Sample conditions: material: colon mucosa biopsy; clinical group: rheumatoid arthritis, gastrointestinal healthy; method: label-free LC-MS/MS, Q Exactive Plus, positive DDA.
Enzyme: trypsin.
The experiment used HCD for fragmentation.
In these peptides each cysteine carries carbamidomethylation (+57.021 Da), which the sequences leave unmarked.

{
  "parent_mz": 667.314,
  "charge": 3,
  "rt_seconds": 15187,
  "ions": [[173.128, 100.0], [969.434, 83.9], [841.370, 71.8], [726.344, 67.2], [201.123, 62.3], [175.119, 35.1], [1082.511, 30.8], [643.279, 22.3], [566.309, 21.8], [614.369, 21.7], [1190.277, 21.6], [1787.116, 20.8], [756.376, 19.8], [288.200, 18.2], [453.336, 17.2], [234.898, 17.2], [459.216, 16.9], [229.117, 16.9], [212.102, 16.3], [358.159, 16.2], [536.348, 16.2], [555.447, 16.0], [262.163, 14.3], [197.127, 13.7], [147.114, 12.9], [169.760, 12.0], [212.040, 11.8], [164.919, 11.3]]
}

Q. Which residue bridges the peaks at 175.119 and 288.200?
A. A gap of 113.081 fits leucine or isoleucine (L/I), residue mass 113.084.

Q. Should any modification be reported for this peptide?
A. No.

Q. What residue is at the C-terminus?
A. R (arginine).

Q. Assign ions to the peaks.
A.
- 175.12: y1 +R
- 288.20: y2 +I
- 566.31: y4 +FM
- 726.34: y5 +C
- 841.37: y6 +D
- 969.43: y7 +Q
- 1082.51: y8 +L
- 201.12: b2 +TV
- 173.13: a2
- 229.12: int(VE)
- 358.16: int(EDI)

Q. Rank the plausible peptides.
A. TVEDIMTQLQDCFMIR (confidence 99%)